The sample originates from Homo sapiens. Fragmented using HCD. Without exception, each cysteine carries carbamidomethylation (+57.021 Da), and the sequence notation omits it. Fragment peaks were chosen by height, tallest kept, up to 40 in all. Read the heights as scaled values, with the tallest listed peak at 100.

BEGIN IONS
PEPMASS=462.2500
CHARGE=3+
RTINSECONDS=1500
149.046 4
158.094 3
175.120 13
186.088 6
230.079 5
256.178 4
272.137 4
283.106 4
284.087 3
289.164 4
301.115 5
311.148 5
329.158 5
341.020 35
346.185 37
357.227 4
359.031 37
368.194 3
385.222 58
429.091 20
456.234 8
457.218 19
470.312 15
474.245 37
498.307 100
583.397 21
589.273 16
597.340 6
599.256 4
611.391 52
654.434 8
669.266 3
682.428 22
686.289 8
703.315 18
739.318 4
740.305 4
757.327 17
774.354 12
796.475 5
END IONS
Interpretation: RVEIIANDQGNR (confidence 65%); else RVEILANDQGNR (confidence 30%)
Marked peaks, taking the likeliest candidate:
158.094 y1-NH3
175.120 y1
186.088 int. AN
230.079 int. ND
256.178 b2
272.137 y2-NH3
289.164 y2
301.115 int. AND
329.158 y3-NH3
346.185 y3
357.227 a3
368.194 b3-NH3
385.222 b3
456.234 y4-H2O
457.218 y4-NH3
470.312 a4
474.245 y4
498.307 b4
583.397 a5
589.273 y5
611.391 b5
654.434 a6
682.428 b6
686.289 y6-NH3
703.315 y6
757.327 y7-NH3
774.354 y7
796.475 b7